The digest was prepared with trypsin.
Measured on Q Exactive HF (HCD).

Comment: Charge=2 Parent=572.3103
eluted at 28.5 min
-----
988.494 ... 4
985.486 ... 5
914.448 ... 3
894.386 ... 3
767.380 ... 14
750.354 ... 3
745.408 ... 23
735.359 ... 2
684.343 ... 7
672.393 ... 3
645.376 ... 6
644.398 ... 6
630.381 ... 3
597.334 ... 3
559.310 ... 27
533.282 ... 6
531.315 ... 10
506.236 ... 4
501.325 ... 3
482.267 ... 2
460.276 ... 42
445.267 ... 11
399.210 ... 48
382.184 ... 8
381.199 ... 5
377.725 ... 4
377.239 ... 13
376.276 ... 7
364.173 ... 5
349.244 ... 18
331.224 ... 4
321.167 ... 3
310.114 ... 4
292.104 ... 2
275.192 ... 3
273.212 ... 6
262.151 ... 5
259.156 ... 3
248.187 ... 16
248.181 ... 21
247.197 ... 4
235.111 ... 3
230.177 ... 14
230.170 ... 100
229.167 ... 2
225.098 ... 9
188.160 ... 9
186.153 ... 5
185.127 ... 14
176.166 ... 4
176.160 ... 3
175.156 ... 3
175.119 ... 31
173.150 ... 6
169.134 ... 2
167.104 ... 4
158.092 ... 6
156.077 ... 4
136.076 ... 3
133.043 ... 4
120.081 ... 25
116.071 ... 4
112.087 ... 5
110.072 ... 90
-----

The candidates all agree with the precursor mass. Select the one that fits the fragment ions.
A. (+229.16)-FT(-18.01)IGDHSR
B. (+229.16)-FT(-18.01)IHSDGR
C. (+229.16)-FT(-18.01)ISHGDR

A. Matched b and y ions stand at 9 for A, 5 for B and 5 for C.

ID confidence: 0.90
Fragment assignments: 110.072 (Imm-H); 112.087 (Imm-R-NH3); 120.081 (Imm-F); 158.092 (y1-NH3); 175.119 (y1); 225.098 (internal HS); 230.170 (cleaved tag); 262.151 (y2); 310.114 (internal GDH); 349.244 (a1); 377.239 (b1); 381.199 (y3-H2O); 382.184 (y3-NH3); 399.210 (y3); 460.276 (b2); 630.381 (b4); 684.343 (y6); 745.408 (b5); 750.354 (y7-NH3); 767.380 (y7)